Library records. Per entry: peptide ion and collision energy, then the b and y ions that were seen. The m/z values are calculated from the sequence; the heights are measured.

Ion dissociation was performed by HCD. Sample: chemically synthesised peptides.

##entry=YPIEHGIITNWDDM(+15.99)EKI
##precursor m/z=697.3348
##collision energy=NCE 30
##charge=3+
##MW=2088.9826
mz 132.102 intens 160 <y_1+>
mz 260.197 intens 220 <y_2+>
mz 261.123 intens 200 <b_2+>
mz 349.169 intens 180 <b_6++>
mz 389.239 intens 90 <y_3+>
mz 405.711 intens 210 <b_7++>
mz 462.253 intens 130 <b_8++>
mz 476.708 intens 120 <y_7++>
mz 503.250 intens 90 <b_4+>
mz 512.777 intens 110 <b_9++>
mz 536.275 intens 170 <y_4+>
mz 569.798 intens 130 <b_10++>
mz 584.253 intens 70 <y_9++>
mz 640.309 intens 140 <b_5+>
mz 651.302 intens 350 <y_5+>
mz 697.330 intens 290 <b_6+>
mz 766.329 intens 719 <y_6+>
mz 777.865 intens 70 <b_13++>
mz 794.377 intens 60 <y_13++>
mz 810.414 intens 999 <b_7+>
mz 851.383 intens 70 <b_14++>
mz 923.499 intens 360 <b_8+>
mz 952.408 intens 519 <y_7+>
mz 963.967 intens 130 <y_16++>
mz 1024.546 intens 80 <b_9+>
mz 1066.451 intens 300 <y_8+>
mz 1138.589 intens 200 <b_10+>
mz 1167.499 intens 300 <y_9+>
mz 1280.583 intens 100 <y_10+>

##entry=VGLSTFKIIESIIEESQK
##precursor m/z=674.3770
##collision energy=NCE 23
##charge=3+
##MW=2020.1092
mz 147.113 intens 40 <y_1+>
mz 157.097 intens 50 <b_2+>
mz 270.181 intens 80 <b_3+>
mz 275.171 intens 10 <y_2+>
mz 357.213 intens 40 <b_4+>
mz 362.203 intens 60 <y_3+>
mz 367.190 intens 160 <y_6++>
mz 423.732 intens 50 <y_7++>
mz 458.261 intens 20 <b_5+>
mz 467.248 intens 50 <y_8++>
mz 480.300 intens 40 <b_9++>
mz 491.246 intens 130 <y_4+>
mz 531.769 intens 50 <y_9++>
mz 544.821 intens 120 <b_10++>
mz 588.337 intens 270 <b_11++>
mz 605.329 intens 30 <b_6+>
mz 620.289 intens 450 <y_5+>
mz 644.879 intens 200 <b_12++>
mz 701.421 intens 90 <b_13++>
mz 708.901 intens 20 <y_12++>
mz 733.373 intens 999 <y_6+>
mz 765.943 intens 50 <b_14++>
mz 782.435 intens 70 <y_13++>
mz 830.464 intens 30 <b_15++>
mz 832.959 intens 110 <y_14++>
mz 873.980 intens 10 <b_16++>
mz 876.475 intens 320 <y_15++>
mz 933.017 intens 90 <y_16++>
mz 933.489 intens 230 <y_8+>
mz 938.009 intens 20 <b_17++>
mz 959.592 intens 70 <b_9+>
mz 961.528 intens 170 <y_17++>
mz 1062.531 intens 110 <y_9+>
mz 1088.635 intens 60 <b_10+>
mz 1175.667 intens 120 <b_11+>
mz 1288.751 intens 60 <b_12+>

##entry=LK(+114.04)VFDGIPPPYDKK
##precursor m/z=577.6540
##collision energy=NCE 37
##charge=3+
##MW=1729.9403
mz 147.113 intens 150 <y_1+>
mz 275.208 intens 300 <y_2+>
mz 325.679 intens 60 <y_5++>
mz 356.229 intens 70 <b_2+>
mz 374.205 intens 420 <y_6++>
mz 387.711 intens 20 <b_6++>
mz 390.235 intens 60 <y_3+>
mz 422.732 intens 330 <y_7++>
mz 455.298 intens 90 <b_3+>
mz 553.298 intens 70 <y_4+>
mz 650.351 intens 579 <y_5+>
mz 717.393 intens 50 <b_5+>
mz 747.404 intens 999 <y_6+>
mz 774.414 intens 350 <b_6+>
mz 844.456 intens 609 <y_7+>
mz 887.499 intens 120 <b_7+>

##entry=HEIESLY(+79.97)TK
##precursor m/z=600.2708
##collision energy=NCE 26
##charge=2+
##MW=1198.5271
mz 147.113 intens 100 <y_1+>
mz 248.160 intens 160 <y_2+>
mz 267.109 intens 859 <b_2+>
mz 380.193 intens 190 <b_3+>
mz 476.694 intens 20 <b_7++>
mz 491.190 intens 180 <y_3+>
mz 509.235 intens 150 <b_4+>
mz 527.218 intens 20 <b_8++>
mz 596.267 intens 40 <b_5+>
mz 604.274 intens 80 <y_4+>
mz 691.306 intens 290 <y_5+>
mz 709.352 intens 100 <b_6+>
mz 820.349 intens 250 <y_6+>
mz 933.433 intens 999 <y_7+>
mz 952.381 intens 170 <b_7+>
mz 1053.429 intens 80 <b_8+>
mz 1062.475 intens 350 <y_8+>

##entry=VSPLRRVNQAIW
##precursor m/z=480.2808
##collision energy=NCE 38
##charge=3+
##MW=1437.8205
mz 187.108 intens 166 <b_2+>
mz 205.097 intens 520 <y_1+>
mz 318.181 intens 42 <y_2+>
mz 355.227 intens 42 <b_6++>
mz 461.783 intens 146 <b_8++>
mz 525.812 intens 770 <b_9++>
mz 561.331 intens 999 <b_10++>
mz 617.873 intens 146 <b_11++>
mz 626.867 intens 208 <y_10++>
mz 670.383 intens 83 <y_11++>
mz 1121.654 intens 21 <b_10+>

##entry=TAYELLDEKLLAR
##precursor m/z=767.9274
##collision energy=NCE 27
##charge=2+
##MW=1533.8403
mz 173.092 intens 190 <b_2+>
mz 175.119 intens 110 <y_1+>
mz 246.156 intens 120 <y_2+>
mz 336.155 intens 220 <b_3+>
mz 359.240 intens 160 <y_3+>
mz 465.198 intens 360 <b_4+>
mz 472.324 intens 170 <y_4+>
mz 479.290 intens 30 <y_8++>
mz 535.832 intens 190 <y_9++>
mz 578.282 intens 220 <b_5+>
mz 600.353 intens 170 <y_10++>
mz 600.419 intens 100 <y_5+>
mz 681.885 intens 999 <y_11++>
mz 691.366 intens 80 <b_6+>
mz 717.404 intens 180 <y_12++>
mz 729.462 intens 310 <y_6+>
mz 806.393 intens 70 <b_7+>
mz 844.489 intens 739 <y_7+>
mz 935.436 intens 40 <b_8+>
mz 957.573 intens 739 <y_8+>
mz 1063.531 intens 20 <b_9+>
mz 1070.657 intens 430 <y_9+>
mz 1176.615 intens 60 <b_10+>
mz 1199.699 intens 280 <y_10+>
mz 1289.699 intens 30 <b_11+>
mz 1360.736 intens 20 <b_12+>
mz 1362.763 intens 130 <y_11+>

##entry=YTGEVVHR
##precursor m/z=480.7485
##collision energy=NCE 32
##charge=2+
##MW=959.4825
mz 175.119 intens 250 <y_1+>
mz 265.118 intens 130 <b_2+>
mz 312.178 intens 120 <y_2+>
mz 322.140 intens 10 <b_3+>
mz 348.693 intens 60 <y_6++>
mz 399.217 intens 90 <y_7++>
mz 411.246 intens 200 <y_3+>
mz 451.182 intens 20 <b_4+>
mz 510.315 intens 250 <y_4+>
mz 639.357 intens 100 <y_5+>
mz 696.379 intens 999 <y_6+>
mz 797.426 intens 430 <y_7+>

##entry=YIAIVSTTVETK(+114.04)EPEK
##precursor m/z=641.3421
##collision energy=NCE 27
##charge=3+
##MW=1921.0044
mz 147.113 intens 180 <y_1+>
mz 187.108 intens 40 <y_3++>
mz 277.155 intens 679 <b_2+>
mz 348.192 intens 330 <b_3+>
mz 373.208 intens 400 <y_3+>
mz 461.276 intens 90 <b_4+>
mz 502.251 intens 170 <y_4+>
mz 560.344 intens 40 <b_5+>
mz 638.325 intens 90 <y_10++>
mz 681.841 intens 400 <y_11++>
mz 731.375 intens 579 <y_12++>
mz 744.389 intens 250 <y_5+>
mz 787.917 intens 200 <y_13++>
mz 823.436 intens 999 <y_14++>
mz 823.935 intens 859 <b_14++>
mz 845.436 intens 490 <y_6+>
mz 879.978 intens 50 <y_15++>
mz 888.457 intens 70 <b_15++>
mz 974.479 intens 829 <y_7+>
mz 1073.547 intens 350 <y_8+>
mz 1174.595 intens 280 <y_9+>
mz 1275.643 intens 200 <y_10+>
mz 1362.675 intens 330 <y_11+>
mz 1461.743 intens 110 <y_12+>

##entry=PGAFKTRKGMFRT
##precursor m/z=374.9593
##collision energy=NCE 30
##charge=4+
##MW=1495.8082
mz 120.066 intens 30 <y_1+>
mz 155.081 intens 180 <b_2+>
mz 226.119 intens 330 <b_3+>
mz 276.167 intens 120 <y_2+>
mz 299.169 intens 10 <y_7+++>
mz 315.187 intens 20 <b_9+++>
mz 332.852 intens 40 <y_8+++>
mz 358.867 intens 10 <b_10+++>
mz 373.187 intens 40 <b_4+>
mz 375.550 intens 30 <y_9+++>
mz 423.235 intens 290 <y_3+>
mz 424.573 intens 340 <y_10+++>
mz 443.767 intens 10 <b_8++>
mz 448.250 intens 559 <y_7++>
mz 467.259 intens 799 <y_12+++>
mz 472.277 intens 10 <b_9++>
mz 498.774 intens 999 <y_8++>
mz 562.821 intens 729 <y_9++>
mz 611.297 intens 100 <y_5+>
mz 636.356 intens 579 <y_10++>
mz 671.874 intens 10 <y_11++>
mz 739.392 intens 70 <y_6+>